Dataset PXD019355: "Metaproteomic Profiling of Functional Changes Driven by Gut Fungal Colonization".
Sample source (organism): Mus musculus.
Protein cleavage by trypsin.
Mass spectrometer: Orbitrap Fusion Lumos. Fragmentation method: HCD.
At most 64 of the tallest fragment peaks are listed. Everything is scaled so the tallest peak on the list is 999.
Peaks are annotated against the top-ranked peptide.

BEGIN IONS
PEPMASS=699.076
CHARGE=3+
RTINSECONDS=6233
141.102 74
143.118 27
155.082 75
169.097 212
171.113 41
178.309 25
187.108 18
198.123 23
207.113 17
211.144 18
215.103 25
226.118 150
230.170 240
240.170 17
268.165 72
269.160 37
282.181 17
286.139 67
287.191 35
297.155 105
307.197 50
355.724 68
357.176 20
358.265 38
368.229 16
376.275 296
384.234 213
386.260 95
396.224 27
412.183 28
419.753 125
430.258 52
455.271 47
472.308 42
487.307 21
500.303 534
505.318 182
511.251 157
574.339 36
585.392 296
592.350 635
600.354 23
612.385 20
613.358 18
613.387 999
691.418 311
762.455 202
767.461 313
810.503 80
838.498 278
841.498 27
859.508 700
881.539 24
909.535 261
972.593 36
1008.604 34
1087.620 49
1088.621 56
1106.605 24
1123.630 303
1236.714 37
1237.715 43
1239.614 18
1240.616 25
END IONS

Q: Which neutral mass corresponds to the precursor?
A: Mass (neutral) 2094.206 Da, computed as (m/z − 1.00728) × 3.

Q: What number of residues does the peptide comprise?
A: The peptide has 17 residues.

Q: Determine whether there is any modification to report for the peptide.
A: Yes: a TMT 6/10/11-plex tag on the N-terminus and a TMT 6/10/11-plex tag on K17.

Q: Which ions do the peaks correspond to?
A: 376.275 is y1, 505.318 is y2, 592.350 is y3, 691.418 is y4, 762.455 is y5, 859.508 is y6, 430.258 is y6²⁺, 972.593 is y7, 1087.620 is y8, 287.191 is b1, 386.260 is b2, 500.303 is b3, 613.387 is b4, 767.461 is b6, 838.498 is b7, 909.535 is b8, 1008.604 is b9, 1123.630 is b10, 1236.714 is b11, 487.307 is y2-H2O, 574.339 is y3-H2O, 841.498 is y6-H2O, 1106.605 is b10-NH3, 358.265 is a2, 472.308 is a3, 585.392 is a4, 810.503 is a7, 881.539 is a8, 141.102 is internal PA-CO, 143.118 is internal AV-CO, 155.082 is internal PG, 169.097 is internal PA, 171.113 is internal AV, 187.108 is internal VS, 211.144 is internal LP, 215.103 is internal VD, 226.118 is internal PGA, 268.165 is internal LPG, 282.181 is internal LPA, 286.139 is internal AVD, 297.155 is internal PGAA, 357.176 is internal AAVD, 396.224 is internal PGAAV, 511.251 is internal PGAAVD, 230.170 is cleaved tag, 1088.621 is y8 13C, 1237.715 is b11 13C

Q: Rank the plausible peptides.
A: (tmt)-GVNLPGAAVDLPAVSEK(tmt)
Estimated confidence: high, 99%

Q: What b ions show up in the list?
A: b1, b2, b3, b4, b6, b7, b8, b9, b10 and b11.

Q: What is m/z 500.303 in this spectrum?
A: The ion b3 gives the peak at m/z 500.303; it corresponds to the first 3 residues (GVN), charge 1+.

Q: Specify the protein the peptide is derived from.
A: Pyruvate kinase PKM (Pkm, P52480), residues 208 to 224.